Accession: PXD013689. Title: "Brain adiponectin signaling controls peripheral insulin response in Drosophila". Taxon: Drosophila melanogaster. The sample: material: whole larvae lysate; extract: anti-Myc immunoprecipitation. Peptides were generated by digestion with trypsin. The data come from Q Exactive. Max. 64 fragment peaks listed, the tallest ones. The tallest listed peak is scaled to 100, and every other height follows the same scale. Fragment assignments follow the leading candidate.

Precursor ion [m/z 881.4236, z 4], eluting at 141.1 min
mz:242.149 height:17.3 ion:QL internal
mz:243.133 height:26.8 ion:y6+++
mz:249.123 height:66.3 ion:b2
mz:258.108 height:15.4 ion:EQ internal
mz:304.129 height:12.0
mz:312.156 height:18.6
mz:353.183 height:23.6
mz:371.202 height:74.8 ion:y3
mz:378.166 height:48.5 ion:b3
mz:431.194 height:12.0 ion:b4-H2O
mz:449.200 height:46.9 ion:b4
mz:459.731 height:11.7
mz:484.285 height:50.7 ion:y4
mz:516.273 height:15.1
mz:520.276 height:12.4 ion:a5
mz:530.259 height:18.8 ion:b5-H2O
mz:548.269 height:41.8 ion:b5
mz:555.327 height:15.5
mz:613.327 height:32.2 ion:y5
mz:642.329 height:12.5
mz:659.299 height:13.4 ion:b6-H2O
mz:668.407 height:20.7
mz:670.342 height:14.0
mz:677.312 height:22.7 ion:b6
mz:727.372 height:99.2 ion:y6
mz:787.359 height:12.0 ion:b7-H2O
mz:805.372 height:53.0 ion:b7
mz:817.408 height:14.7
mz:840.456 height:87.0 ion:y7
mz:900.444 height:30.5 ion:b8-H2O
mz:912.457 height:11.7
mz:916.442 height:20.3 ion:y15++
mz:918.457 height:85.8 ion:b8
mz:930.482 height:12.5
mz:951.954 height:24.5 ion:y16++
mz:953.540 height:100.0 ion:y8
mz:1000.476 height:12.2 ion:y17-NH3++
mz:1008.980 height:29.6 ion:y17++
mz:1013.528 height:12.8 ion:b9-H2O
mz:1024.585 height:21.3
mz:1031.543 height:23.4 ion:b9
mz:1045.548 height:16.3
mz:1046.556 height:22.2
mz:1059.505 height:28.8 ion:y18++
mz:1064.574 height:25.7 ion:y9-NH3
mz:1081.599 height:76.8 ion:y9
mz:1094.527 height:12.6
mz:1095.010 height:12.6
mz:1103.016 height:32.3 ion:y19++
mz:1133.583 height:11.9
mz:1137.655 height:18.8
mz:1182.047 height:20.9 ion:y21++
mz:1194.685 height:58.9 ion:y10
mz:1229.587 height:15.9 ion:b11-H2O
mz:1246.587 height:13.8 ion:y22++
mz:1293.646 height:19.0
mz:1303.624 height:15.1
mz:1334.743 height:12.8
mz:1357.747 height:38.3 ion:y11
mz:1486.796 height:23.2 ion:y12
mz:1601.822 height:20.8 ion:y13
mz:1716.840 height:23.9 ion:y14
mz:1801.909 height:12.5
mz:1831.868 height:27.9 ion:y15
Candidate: TFEAVEQLLESASTNADDDEYLQLINEIHSK - very high
Chemical formula: C152H236N38O58
Precursor error: -0.9 ppm
Share of listed intensity explained: 81%
Bond coverage: 26 of 30
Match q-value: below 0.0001
Precursor neutral mass: 3521.665 Da
Order not shown by the fragments: T1-F2, S11-A12, H29-K31